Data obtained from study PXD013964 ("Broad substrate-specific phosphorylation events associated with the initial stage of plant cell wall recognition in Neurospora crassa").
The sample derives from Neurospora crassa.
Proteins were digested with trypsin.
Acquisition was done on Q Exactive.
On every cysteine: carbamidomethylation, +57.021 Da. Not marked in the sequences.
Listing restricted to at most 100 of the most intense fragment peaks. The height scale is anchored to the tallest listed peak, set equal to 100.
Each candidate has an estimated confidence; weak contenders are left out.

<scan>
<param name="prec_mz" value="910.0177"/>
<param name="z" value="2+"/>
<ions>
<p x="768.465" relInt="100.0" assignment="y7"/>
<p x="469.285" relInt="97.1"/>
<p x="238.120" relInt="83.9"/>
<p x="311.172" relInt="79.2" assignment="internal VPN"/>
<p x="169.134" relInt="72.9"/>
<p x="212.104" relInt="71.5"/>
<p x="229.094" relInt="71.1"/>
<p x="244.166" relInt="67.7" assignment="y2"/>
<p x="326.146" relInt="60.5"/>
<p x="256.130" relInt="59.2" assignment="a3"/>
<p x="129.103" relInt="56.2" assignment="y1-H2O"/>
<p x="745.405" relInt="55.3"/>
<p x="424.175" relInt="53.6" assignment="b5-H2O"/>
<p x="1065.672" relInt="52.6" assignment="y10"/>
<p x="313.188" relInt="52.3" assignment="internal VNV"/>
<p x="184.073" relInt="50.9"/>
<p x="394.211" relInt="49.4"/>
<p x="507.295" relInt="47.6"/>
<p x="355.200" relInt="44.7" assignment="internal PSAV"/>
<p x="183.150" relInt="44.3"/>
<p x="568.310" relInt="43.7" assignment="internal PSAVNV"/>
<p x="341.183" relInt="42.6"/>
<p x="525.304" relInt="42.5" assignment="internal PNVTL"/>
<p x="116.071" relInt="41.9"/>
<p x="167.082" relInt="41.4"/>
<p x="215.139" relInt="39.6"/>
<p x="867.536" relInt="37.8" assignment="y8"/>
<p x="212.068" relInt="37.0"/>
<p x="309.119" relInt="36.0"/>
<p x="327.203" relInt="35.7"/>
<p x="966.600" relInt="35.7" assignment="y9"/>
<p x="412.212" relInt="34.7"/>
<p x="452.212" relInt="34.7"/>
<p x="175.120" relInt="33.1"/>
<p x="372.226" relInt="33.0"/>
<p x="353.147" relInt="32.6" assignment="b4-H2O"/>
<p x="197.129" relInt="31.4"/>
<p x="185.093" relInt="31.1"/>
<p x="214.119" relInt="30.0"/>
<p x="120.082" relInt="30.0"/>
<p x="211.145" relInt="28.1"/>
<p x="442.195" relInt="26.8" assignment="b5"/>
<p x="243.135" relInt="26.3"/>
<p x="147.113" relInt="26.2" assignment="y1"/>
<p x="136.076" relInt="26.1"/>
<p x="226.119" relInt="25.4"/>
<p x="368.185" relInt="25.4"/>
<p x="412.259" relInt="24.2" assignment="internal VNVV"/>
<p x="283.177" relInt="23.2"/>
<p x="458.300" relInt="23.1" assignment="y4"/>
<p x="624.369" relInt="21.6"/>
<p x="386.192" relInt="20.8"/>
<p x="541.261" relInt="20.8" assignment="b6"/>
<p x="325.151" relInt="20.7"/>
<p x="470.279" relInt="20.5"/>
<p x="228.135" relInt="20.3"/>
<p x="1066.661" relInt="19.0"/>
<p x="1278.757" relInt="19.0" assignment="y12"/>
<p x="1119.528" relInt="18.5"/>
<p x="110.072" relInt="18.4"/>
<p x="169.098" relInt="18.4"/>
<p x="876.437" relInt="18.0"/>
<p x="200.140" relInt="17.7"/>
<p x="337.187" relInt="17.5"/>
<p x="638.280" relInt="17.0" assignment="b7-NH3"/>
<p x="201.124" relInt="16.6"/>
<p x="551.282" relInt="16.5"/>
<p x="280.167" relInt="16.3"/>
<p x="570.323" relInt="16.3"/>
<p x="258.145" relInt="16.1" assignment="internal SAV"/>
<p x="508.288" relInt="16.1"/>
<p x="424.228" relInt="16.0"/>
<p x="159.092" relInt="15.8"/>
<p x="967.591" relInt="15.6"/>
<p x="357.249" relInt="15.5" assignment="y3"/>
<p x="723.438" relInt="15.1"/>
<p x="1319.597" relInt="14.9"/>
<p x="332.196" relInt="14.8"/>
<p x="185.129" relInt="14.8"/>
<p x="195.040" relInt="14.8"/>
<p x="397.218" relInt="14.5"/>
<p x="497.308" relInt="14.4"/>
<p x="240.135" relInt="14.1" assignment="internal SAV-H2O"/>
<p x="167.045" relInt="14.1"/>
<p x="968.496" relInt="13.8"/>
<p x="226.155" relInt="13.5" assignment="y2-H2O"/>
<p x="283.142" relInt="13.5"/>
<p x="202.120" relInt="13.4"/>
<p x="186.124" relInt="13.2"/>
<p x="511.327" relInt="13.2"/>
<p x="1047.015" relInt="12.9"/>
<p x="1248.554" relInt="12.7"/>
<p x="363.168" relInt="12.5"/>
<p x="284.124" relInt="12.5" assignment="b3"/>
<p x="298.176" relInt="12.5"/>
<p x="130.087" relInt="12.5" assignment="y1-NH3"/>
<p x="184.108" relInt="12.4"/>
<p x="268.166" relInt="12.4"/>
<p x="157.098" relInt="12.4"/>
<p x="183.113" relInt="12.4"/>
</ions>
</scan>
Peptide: DAPSAVNVVVVPNVTLPK
Reliability: confident
PTMs: none; Theoretical neutral mass: 1818.0251 Da; Error: -2.3 ppm; Backbone bonds with an ion: 11 of 17; Protein: Uncharacterized protein (NCU02016, Q7SFL6); Organism: Neurospora crassa; Neutral mass: 1818.021 Da